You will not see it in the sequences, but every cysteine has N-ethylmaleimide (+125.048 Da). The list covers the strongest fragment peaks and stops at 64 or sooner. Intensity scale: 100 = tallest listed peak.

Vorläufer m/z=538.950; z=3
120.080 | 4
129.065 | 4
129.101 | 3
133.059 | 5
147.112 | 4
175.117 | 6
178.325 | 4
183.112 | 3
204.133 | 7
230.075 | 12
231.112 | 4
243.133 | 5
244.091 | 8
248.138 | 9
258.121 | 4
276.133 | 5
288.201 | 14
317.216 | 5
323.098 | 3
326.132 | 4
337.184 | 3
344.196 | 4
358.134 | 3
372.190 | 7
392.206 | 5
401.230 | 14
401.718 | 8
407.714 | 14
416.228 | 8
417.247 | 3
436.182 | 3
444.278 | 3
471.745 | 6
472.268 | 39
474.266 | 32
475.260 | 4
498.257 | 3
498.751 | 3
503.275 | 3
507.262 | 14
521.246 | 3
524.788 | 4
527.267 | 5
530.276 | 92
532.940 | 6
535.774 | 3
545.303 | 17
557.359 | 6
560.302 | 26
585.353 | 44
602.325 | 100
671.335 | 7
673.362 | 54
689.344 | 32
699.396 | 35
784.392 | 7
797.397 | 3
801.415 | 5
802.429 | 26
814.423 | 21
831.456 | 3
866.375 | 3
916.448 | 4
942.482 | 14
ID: RLMALNDQAGAGEIR - 70%; RLMAINDQAGAGEIR - 25%
The I/L forms fit the peaks equally well.
Fragment assignments, taking the likeliest candidate: y1 (175.117), y2 (288.201), y3 (417.247), y4 (474.266), y5 (545.303), y6 (602.325), y7 (673.362), y7²⁺ (337.184), y8 (801.415), y9 (916.448), b3 (401.230), b4 (472.268), b5 (585.353), b6 (699.396), b7 (814.423), b7²⁺ (407.714), b8 (942.482), b8²⁺ (471.745), b9²⁺ (507.262), b10²⁺ (535.774), y8-NH3 (784.392), y8-H2O²⁺ (392.206), b7-NH3 (797.397), b9-H2O²⁺ (498.257), b9-NH3²⁺ (498.751), a4 (444.278), a5 (557.359), AG internal (129.065), ND internal (230.075), EI internal (243.133), DQ internal (244.091), NDQ internal (358.134)

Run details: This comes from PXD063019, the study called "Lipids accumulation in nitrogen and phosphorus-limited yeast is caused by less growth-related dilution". Organisms in this study: Yarrowia lipolytica and Rhodotorula toruloides. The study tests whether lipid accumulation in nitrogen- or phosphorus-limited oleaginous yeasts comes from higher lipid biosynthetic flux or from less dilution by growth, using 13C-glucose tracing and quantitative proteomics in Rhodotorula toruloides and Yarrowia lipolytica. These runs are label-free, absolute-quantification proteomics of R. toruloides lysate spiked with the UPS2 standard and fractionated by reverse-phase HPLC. The enzyme used for digestion was trypsin. Precursors were fragmented using HCD.